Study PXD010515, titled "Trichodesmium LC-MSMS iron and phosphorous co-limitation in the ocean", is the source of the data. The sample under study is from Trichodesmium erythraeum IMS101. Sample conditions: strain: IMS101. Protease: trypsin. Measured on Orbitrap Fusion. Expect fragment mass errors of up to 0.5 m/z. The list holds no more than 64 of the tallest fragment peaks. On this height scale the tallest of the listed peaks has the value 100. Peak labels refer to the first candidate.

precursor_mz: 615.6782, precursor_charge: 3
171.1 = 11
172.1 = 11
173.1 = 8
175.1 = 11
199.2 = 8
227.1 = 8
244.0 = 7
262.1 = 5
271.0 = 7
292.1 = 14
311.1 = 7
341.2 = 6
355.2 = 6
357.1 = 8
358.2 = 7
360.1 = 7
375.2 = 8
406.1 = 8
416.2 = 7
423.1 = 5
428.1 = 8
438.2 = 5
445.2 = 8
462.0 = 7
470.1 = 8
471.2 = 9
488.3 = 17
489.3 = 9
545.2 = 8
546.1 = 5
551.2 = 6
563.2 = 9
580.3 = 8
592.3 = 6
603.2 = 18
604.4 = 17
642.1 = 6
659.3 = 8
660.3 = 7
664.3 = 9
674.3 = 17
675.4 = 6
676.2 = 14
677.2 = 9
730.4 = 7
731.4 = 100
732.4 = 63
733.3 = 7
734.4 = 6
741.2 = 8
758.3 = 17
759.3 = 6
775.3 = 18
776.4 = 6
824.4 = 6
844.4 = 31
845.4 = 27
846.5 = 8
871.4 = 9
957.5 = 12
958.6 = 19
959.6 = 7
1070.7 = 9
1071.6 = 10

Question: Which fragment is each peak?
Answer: 175.1 -> y1 +R; 262.1 -> y2 +S; 375.2 -> y3 +L; 488.3 -> y4 +I; 603.2 -> y5 +D; 674.3 -> y6 +A; 731.4 -> y7 +G; 844.4 -> y8 +I; 957.5 -> y9 +L; 1070.7 -> y10 +L; 271.0 -> b3 +NGV; 676.2 -> b6 +YQN; 775.3 -> b7 +V; 244.0 -> y2-H2O; 471.2 -> y4-NH3; 416.2 -> b4-H2O; 545.2 -> b5-NH3; 659.3 -> b6-NH3; 758.3 -> b7-NH3; 871.4 -> b8-NH3; 406.1 -> a4; 675.4 -> y6 M+1; 759.3 -> b7-NH3 M+1; 776.4 -> b7 M+1

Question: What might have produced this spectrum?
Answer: NGVYQNVLLIGADILSR - very high, 99%

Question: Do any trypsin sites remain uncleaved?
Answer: No missed sites.